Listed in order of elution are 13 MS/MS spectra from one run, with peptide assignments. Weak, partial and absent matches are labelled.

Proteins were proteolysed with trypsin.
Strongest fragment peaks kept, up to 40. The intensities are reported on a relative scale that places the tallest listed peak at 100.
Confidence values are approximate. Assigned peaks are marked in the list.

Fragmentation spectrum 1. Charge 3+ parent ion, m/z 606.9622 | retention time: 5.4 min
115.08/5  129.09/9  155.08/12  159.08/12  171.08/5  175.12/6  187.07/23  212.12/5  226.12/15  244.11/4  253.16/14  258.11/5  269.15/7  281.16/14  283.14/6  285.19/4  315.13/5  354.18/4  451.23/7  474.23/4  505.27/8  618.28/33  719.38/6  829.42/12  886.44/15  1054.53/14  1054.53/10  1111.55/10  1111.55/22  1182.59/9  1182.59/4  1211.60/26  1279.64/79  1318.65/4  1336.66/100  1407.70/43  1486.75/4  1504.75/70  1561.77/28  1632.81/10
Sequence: none found

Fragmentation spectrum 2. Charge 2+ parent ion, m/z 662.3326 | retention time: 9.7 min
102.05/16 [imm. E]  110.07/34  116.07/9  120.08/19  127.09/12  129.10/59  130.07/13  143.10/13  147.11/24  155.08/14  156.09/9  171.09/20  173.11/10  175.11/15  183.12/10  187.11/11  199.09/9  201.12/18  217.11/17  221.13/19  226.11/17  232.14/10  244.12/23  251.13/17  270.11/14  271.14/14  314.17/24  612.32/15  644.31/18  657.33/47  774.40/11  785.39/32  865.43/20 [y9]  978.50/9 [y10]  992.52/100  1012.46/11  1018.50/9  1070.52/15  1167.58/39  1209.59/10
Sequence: NETLSAGSIDTSK with an M+1 precursor
ID confidence: uncertain

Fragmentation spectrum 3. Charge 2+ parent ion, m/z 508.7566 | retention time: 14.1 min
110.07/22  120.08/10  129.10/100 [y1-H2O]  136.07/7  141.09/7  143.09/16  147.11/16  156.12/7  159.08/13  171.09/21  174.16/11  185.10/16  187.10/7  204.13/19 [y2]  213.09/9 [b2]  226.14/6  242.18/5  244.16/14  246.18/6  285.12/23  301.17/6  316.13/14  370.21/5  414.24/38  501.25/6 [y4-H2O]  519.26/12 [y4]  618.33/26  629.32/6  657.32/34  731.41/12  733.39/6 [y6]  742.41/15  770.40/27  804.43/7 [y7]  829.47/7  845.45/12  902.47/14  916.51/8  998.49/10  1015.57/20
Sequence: DPATLPW(diox)GK
ID confidence: uncertain

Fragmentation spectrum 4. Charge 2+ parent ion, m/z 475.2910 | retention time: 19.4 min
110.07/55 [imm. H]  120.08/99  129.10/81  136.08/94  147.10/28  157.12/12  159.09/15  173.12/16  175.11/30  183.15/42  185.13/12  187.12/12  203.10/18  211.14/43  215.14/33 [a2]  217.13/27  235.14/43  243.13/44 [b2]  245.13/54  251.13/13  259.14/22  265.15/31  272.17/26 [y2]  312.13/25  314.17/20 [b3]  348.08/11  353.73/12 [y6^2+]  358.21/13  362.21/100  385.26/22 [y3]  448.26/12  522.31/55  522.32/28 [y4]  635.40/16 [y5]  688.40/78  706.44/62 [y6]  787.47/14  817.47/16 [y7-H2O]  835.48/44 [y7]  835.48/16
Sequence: IEALHLPR with an M+1 precursor
ID confidence: probable

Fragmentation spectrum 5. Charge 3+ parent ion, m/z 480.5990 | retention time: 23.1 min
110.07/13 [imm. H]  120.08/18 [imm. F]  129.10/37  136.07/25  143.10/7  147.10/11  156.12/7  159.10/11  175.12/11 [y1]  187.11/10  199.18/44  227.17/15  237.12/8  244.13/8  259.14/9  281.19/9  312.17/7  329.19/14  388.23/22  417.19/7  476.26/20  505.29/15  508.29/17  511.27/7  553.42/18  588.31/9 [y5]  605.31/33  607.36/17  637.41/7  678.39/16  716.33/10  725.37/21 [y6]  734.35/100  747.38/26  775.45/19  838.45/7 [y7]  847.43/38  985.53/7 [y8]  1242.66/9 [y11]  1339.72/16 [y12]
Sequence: VPGTVFIHENGIR with an M+1 precursor
ID confidence: probable

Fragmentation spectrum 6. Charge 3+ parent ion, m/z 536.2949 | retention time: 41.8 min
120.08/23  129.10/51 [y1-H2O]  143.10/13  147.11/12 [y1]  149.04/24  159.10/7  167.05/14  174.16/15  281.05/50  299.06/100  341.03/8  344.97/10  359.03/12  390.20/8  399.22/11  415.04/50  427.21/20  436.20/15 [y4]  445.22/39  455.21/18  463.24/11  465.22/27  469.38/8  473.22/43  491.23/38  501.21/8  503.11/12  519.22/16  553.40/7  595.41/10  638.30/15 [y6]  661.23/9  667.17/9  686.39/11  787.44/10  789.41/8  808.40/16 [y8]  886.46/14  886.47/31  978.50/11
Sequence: LSVTLQGVGITTSDSK with an M+1 precursor
ID confidence: favoured

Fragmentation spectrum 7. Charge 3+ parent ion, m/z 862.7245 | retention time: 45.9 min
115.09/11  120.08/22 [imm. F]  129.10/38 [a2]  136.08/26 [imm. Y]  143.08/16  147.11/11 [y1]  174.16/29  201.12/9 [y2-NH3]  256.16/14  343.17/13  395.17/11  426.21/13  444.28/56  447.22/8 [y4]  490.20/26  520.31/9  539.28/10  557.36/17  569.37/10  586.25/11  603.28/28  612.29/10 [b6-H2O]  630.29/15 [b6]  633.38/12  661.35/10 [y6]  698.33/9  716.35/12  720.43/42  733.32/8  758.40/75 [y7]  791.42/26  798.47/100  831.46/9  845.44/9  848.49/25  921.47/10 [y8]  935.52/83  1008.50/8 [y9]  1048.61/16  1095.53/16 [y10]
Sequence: VGETGWPTDGTNFESSYPTLDNAK
ID confidence: probable

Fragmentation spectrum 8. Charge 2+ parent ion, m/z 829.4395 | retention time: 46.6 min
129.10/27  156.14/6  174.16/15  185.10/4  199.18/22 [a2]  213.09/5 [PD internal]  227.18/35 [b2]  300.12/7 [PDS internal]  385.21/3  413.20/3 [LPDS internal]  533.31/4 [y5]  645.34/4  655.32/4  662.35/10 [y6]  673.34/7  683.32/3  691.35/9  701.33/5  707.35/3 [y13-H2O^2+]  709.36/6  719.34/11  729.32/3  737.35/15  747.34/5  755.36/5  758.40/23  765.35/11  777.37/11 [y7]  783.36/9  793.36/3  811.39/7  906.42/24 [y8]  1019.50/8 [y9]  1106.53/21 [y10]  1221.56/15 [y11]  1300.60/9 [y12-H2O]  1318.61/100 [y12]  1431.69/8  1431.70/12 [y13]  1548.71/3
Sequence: ILLPDSIEDESTGLR
ID confidence: secure

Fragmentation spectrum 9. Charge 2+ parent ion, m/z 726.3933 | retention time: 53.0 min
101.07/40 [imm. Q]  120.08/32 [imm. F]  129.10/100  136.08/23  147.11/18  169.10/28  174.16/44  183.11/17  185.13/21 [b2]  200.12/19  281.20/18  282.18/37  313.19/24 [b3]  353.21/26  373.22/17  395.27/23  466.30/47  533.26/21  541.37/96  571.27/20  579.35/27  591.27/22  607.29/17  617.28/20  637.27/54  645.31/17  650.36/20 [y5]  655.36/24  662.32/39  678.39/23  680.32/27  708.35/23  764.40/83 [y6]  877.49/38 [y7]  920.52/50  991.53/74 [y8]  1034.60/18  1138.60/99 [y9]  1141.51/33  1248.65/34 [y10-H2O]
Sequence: IAQFNINTFINR with an M+1 precursor
ID confidence: secure

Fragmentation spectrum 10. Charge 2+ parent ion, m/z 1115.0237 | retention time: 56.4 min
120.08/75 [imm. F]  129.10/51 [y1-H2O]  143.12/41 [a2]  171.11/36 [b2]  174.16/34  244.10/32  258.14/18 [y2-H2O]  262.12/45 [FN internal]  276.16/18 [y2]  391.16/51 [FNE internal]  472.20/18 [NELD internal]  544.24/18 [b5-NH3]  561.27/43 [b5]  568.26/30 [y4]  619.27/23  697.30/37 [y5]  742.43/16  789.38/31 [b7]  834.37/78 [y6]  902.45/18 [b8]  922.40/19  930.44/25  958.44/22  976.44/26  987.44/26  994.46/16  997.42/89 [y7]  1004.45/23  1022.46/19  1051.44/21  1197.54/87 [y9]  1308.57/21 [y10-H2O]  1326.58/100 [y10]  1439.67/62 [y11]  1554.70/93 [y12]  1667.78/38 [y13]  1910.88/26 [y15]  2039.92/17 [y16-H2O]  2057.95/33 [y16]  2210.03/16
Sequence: AVFNELDIESIYHEYEEK with an M+1 precursor
ID confidence: secure

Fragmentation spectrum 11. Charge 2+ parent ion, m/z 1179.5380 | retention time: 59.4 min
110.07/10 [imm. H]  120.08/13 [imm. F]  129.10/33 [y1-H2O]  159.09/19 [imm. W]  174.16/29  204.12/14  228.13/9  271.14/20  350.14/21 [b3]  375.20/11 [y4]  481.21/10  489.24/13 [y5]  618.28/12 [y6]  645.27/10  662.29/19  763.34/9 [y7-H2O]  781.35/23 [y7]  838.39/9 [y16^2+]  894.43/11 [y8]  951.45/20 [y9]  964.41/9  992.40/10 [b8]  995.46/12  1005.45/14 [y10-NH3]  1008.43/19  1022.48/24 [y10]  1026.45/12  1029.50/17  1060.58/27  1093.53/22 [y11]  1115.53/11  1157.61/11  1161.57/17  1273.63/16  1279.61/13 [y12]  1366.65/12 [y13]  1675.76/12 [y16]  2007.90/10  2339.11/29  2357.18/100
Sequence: SFDWFN(deam)GHSWAAGLYENGNGK
ID confidence: probable

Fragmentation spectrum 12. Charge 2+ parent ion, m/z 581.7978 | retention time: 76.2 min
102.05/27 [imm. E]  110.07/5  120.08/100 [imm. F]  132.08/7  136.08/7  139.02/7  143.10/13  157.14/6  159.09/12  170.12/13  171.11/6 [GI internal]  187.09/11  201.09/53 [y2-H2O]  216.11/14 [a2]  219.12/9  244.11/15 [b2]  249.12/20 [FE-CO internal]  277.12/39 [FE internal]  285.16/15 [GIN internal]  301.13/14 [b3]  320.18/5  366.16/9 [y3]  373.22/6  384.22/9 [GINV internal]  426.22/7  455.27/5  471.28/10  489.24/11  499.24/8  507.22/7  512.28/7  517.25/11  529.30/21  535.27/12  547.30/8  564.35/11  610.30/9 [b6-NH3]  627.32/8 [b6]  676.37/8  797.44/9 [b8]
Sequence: GWGINVAVFEA
ID confidence: uncertain

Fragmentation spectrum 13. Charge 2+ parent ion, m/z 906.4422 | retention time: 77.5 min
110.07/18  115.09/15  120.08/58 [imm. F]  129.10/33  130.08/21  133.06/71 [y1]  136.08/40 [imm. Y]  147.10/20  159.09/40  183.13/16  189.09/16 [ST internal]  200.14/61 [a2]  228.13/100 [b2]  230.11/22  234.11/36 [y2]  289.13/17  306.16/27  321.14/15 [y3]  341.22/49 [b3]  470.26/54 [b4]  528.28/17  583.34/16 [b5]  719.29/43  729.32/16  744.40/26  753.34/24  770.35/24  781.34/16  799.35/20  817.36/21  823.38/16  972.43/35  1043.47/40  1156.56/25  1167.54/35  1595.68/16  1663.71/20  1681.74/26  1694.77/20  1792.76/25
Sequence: NIIELYFDNGNVVSTN
ID confidence: probable